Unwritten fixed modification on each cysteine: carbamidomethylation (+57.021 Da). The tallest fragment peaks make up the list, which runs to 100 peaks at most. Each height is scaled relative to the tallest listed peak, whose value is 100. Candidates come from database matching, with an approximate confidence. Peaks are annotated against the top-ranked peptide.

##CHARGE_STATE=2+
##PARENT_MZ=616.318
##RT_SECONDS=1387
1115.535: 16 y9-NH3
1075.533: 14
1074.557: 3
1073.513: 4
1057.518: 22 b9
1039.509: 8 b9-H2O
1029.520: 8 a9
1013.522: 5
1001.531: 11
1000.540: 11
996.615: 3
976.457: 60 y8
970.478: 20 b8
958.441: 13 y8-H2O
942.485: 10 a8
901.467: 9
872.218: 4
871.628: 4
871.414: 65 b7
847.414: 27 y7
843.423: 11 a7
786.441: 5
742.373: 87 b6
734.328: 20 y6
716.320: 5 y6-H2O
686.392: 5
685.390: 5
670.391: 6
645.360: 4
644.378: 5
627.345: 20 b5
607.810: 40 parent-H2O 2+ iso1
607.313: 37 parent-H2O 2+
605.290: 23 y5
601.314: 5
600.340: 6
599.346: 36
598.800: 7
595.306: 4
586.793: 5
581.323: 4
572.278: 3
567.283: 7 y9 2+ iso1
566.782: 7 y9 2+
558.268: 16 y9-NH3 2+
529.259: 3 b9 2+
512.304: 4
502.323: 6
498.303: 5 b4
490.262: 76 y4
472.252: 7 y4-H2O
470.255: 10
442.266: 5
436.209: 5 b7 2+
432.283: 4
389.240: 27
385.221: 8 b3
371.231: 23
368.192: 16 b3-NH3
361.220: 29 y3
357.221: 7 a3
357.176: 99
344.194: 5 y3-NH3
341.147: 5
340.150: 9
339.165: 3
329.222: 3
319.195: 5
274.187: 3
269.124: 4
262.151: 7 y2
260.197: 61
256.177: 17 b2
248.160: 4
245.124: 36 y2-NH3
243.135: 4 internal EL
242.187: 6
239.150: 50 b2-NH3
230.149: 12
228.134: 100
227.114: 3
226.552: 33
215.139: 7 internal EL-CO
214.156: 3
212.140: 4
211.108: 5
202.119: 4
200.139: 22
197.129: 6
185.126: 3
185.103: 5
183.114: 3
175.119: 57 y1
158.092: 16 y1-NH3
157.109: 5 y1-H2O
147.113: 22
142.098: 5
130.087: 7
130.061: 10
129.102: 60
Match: VRELEDEVSR
Assignment confidence: 99%
Not ruled out: -
Modifications: none | Chemical formula: C50H86N16O20 | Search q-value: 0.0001 | Protein: Diguanylate cyclase (GGDEF) domain-containing protein (Ferpe_0074, H9U9P3) | Location: 21-30 | Precursor neutral mass: 1230.621 Da | Residues whose order the peaks leave open: none

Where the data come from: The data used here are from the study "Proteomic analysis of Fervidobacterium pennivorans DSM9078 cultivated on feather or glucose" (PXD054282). The sample originates from Fervidobacterium pennivorans DSM 9078. Experimental condition: strain: DSM 9078; genome: CP003260. Peptides were generated by digestion with trypsin. Mass spectrometer: Orbitrap Exploris 480.